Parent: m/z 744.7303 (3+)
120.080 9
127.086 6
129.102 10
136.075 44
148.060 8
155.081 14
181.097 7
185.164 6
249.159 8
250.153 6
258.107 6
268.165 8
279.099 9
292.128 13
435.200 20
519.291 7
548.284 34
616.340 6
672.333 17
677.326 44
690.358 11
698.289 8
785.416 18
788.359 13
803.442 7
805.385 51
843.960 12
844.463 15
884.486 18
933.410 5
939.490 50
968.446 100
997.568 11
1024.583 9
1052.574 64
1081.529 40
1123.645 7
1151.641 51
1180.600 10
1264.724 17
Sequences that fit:
  GPLPPGPPPEIVIYQELRME (very strong)
PTMs: none
Chemical formula: C103H162N24O29S
Theoretical neutral mass: 2231.1660 Da
Precursor mass error: +1.4 ppm
Matched intensity: 80%
Protein match: Prostaglandin reductase 1 (PTGR1, Q14914)
Protein positions: 249-268
Taxon: Homo sapiens
Measured neutral mass: 2231.169 Da
Marked peaks: 127.086 (a2); 136.075 (Imm-Y); 148.060 (y1); 155.081 (b2); 250.153 (b3-H2O); 258.107 (int(QE)); 268.165 (b3); 279.099 (y2); 292.128 (int(YQ)); 435.200 (y3); 519.291 (b6); 548.284 (y4); 616.340 (b7); 677.326 (y5); 788.359 (y6-NH3); 805.385 (y6); 939.490 (b10); 968.446 (y7); 1024.583 (a11); 1052.574 (b11); 1081.529 (y8); 1123.645 (a12); 1151.641 (b12); 1180.600 (y9); 1264.724 (b13)

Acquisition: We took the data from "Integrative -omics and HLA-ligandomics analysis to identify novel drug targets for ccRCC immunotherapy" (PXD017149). Source organism: Homo sapiens. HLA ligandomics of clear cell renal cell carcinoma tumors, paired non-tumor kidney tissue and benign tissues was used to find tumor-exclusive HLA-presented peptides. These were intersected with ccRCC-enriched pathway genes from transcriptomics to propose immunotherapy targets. Experimental condition: material: tumor tissue; clinical group: clear cell renal cell carcinoma; extract: HLA class II peptides (Tü39 and L243 immunoprecipitation). These are peptides measured without any protease digest. How were the spectra acquired? On LTQ Orbitrap, using HCD.